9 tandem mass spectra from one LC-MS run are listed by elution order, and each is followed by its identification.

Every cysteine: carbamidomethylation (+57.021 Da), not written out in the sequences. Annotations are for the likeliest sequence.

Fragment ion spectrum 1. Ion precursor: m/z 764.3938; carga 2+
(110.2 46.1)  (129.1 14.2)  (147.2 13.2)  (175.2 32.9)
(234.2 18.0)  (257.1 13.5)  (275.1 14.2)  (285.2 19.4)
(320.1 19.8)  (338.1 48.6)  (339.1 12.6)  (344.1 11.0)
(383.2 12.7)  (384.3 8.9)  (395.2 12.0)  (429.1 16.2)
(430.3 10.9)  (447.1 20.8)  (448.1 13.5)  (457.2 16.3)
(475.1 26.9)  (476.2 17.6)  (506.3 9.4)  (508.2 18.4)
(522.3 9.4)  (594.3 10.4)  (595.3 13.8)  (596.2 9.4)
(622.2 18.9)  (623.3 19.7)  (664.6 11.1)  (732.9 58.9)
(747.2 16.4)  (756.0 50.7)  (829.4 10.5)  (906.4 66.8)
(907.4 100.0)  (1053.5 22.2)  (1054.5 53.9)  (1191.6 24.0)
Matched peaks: Imm-H 110.2 | y1 175.2 | b3-H2O 320.1 | b3 338.1 | y3 383.2 | a4 447.1 | b4-H2O 457.2 | b4 475.1 | a5 594.3 | b5 622.2 | y11^2 664.6 | y8 906.4 | y9 1053.5
Candidate peptides: {"EAHHFPILAEHAR": "99%"}
Theoretical neutral mass: 1526.7742 Da
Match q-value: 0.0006
Order not fixed by the main ion series: E1-A2, P6-E10, H11-A12

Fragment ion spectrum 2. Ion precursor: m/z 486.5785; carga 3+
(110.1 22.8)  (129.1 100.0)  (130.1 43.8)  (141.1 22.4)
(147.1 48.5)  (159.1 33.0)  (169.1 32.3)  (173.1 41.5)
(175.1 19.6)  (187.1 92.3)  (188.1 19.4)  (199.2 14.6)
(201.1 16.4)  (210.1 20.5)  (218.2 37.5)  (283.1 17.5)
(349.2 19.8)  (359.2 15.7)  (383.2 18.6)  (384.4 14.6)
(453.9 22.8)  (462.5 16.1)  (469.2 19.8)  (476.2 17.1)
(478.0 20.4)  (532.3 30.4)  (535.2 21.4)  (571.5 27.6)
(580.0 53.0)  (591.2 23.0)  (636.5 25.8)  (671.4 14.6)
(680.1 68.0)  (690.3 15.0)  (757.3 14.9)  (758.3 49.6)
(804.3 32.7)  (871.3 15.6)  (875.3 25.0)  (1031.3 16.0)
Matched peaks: Imm-H 110.1 | y1-H2O 129.1 | y1 147.1 | Imm-W 159.1 | b2-H2O 169.1 | y3^2 175.1 | b2 187.1 | y2-NH3 201.1 | y2 218.2 | y3 349.2 | b8^2 462.5 | y4 535.2 | y9^2 580.0 | y10^2 636.5 | y11^2 680.1
Candidate peptides: {"VSLKDDHQWMAK": "99%"}
Theoretical neutral mass: 1456.7133 Da
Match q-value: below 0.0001
Order not fixed by the main ion series: K4-Q8

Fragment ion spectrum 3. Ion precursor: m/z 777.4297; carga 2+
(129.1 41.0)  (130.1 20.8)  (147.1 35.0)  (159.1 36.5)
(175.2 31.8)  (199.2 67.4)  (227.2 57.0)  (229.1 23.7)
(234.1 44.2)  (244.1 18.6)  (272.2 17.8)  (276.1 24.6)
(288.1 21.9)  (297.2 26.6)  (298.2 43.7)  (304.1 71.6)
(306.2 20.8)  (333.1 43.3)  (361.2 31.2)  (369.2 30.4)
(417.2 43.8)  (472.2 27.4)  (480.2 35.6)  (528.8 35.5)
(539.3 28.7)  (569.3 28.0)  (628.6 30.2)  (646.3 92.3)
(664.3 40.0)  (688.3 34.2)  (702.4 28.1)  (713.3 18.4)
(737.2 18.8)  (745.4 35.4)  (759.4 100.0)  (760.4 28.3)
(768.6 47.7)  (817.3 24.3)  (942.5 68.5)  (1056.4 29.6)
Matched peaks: y1-H2O 129.1 | y1 147.1 | a2 199.2 | b2 227.2 | y2 234.1 | b3 298.2 | b4 369.2 | y9^2 472.2 | b5-H2O 480.2 | y10^2 528.8 | y6 646.3 | y13^2 664.3 | prec-H2O^2 768.6 | y9 942.5 | y10 1056.4
Candidate peptides: {"LIAAENPAKPLSDSK": "99%"}
Theoretical neutral mass: 1552.8461 Da
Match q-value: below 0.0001
Order not fixed by the main ion series: P7-K9, P10-D13

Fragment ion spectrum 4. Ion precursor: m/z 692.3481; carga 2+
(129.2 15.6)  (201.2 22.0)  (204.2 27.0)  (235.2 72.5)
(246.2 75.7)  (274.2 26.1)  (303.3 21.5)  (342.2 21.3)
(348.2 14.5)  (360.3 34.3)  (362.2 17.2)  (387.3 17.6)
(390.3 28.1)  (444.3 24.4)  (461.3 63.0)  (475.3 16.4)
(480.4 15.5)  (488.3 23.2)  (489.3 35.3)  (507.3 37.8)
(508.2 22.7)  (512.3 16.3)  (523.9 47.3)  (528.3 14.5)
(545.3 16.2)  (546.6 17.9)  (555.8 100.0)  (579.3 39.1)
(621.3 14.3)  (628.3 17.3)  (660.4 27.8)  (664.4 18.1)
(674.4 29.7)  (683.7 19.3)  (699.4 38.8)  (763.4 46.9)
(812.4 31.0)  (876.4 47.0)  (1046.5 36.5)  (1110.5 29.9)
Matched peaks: a2 246.2 | b2 274.2 | b9^2 or y4-NH3 475.3 | y9^2 507.3 | b4 508.2 | y5-H2O 545.3 | y10^2 555.8 | b5 621.3 | a6 664.4 | b6-H2O 674.4 | y7 763.4 | y8 876.4 | y10 1110.5
Candidate peptides: {"CLPHLAEAGM[+15.9949]LR": "90%"}
Theoretical neutral mass: 1382.6799 Da
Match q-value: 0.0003
Order not fixed by the main ion series: C1-L2, A6-R12

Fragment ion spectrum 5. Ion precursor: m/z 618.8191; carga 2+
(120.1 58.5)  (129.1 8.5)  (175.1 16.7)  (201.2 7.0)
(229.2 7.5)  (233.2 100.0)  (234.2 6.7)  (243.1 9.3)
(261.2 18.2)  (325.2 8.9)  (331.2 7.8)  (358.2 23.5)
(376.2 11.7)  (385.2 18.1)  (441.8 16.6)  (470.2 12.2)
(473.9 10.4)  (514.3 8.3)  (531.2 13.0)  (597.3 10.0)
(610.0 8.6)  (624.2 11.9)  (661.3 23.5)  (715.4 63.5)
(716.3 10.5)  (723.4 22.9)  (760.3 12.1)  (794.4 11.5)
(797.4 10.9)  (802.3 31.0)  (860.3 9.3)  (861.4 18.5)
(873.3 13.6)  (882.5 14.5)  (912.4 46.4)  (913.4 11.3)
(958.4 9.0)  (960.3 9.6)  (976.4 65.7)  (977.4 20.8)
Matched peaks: y1 175.1 | a2 233.2 | b2-H2O 243.1 | b2 261.2 | y5^2 331.2 | b3-H2O 358.2 | b3 376.2 | y3 385.2 | y4 514.3 | prec-H2O^2 610.0 | y5 661.3 | b6 723.4 | y6 760.3 | y7 861.4 | y8 976.4 | y8 13C 977.4
Candidate peptides: {"FIDTVM[+15.9949]EPLR": "99%"}
Theoretical neutral mass: 1235.6220 Da
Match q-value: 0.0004
Order not fixed by the main ion series: F1-I2, P8-L9

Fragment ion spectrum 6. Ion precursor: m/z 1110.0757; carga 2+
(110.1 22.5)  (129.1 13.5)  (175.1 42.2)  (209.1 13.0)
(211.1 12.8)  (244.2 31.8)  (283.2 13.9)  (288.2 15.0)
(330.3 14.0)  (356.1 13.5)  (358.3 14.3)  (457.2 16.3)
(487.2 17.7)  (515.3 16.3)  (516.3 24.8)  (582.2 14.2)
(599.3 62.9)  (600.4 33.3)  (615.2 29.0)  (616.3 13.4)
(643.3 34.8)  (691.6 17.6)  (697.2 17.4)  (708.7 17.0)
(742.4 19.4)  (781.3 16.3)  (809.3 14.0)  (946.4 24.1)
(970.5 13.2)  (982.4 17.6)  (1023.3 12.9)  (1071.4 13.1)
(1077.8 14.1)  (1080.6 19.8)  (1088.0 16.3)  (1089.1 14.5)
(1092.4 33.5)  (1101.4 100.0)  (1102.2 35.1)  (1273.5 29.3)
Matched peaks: Imm-H 110.1 | a1 129.1 | y1 175.1 | y2 288.2 | b4-NH3 457.2 | y4 516.3 | a7 or b14^2 781.3 | b7 809.3 | b8 946.4 | y18^2 982.4 | b19^2 or y19-H2O^2 1023.3 | prec-H2O^2 1101.4 | y12 1273.5
Candidate peptides: {"RVFAYATHPIFSGNAANNLR": "90%"}
Theoretical neutral mass: 2218.1396 Da
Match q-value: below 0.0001
Order not fixed by the main ion series: R1-V2, F3-T7, P9-A16

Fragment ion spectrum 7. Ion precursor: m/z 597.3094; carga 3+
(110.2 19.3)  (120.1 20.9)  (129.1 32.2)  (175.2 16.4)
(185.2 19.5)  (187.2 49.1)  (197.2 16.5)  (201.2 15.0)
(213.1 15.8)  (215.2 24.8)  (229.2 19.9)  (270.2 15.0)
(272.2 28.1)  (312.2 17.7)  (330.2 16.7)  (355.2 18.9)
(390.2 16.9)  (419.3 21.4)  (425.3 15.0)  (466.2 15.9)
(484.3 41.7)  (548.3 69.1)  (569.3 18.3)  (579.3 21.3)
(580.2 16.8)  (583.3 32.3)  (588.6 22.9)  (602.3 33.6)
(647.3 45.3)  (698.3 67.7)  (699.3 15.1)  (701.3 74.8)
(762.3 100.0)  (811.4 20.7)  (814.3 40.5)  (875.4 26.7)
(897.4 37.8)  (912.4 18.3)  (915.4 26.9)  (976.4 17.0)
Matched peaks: Imm-F 120.1 | y1 175.2 | y2 272.2 | b3 390.2 | y3 419.3 | y4 548.3 | b5 602.3 | y5 647.3 | b6 701.3 | y6 762.3 | b7 814.3 | y7 875.4 | b8-H2O 897.4 | b8 915.4 | y8 976.4
Candidate peptides: {"KFNPDVLTLDVEM[+15.9949]PR": "99%"}
Theoretical neutral mass: 1788.9080 Da
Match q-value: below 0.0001
Order not fixed by the main ion series: K1-N3, P4-D5

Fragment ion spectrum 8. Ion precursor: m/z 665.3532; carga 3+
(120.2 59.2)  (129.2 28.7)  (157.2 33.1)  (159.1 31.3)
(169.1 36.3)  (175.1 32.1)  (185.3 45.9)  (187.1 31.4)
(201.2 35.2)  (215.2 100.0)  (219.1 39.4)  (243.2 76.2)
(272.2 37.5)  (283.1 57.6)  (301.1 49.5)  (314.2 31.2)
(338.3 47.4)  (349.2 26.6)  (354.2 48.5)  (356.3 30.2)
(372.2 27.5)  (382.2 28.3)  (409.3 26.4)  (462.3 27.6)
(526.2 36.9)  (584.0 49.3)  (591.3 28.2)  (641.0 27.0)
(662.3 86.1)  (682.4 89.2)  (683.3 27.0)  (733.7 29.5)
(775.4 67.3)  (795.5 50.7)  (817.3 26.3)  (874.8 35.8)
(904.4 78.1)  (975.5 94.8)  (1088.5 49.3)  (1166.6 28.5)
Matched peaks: y1-H2O 157.2 | Imm-W 159.1 | y1 175.1 | b2 187.1 | b3-H2O 283.1 | b3 301.1 | y3-NH3 or a4 372.2 | b4-H2O 382.2 | y4 526.2 | y11^2 584.0 | b11-H2O^2 591.3 | y6 682.4 | y6 13C 683.3 | y13^2 733.7 | y7 795.5 | y16^2 904.4 | y11 1166.6
Candidate peptides: {"EGNVEWLGSNLLGVHTIR": "90%"}
Theoretical neutral mass: 1993.0381 Da
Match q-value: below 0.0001
Order not fixed by the main ion series: E1-G2, V4-E5, W6-L7, G8-L11, G13-V14, H15-I17

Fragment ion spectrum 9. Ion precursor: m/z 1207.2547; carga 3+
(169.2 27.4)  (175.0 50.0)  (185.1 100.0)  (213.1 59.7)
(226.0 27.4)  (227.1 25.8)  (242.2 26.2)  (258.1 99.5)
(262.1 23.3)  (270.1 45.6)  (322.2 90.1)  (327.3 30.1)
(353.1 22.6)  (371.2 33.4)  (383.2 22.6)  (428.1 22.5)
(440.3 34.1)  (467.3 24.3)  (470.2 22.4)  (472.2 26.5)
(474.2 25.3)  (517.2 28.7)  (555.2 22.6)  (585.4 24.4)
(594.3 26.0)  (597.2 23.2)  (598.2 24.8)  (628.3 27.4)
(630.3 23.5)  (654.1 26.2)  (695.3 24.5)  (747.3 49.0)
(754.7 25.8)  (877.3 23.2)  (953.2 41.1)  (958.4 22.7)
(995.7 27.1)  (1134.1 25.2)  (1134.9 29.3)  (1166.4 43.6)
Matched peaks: y1 175.0 | a2 185.1 | b2 213.1 | a3 242.2 | b3 270.1 | y2 322.2 | b4-H2O 353.1 | b4 371.2 | b5-H2O 467.3 | y18^3 695.3 | b7 747.3 | b18^2 953.2 | y26^3 958.4 | y20^2 1166.4
Candidate peptides: {"VLGTNFDGSQNGVFTDRPGVLSTDFFANLLDM[+15.9949]R": "90%"}
Theoretical neutral mass: 3618.7413 Da
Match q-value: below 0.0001
Order not fixed by the main ion series: V1-L2, N5-D7, G8-V13, F14-T15, D16-P18, G19-D31

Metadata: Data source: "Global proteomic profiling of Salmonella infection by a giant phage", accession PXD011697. Sample origin: Salmonella phage SPN3US. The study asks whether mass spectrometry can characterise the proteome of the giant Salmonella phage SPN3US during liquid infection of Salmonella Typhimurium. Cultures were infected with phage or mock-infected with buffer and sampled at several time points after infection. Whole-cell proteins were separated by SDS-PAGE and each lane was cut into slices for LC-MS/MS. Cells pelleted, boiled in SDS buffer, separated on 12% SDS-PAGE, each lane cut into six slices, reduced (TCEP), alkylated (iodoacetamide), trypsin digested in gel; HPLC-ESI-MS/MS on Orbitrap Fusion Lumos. The sample: material: cells; medium: M9CA medium with glucose. Digestion protease: trypsin. What were the spectra measured on? Orbitrap Fusion Lumos. Expect fragment mass errors of up to 0.5 m/z.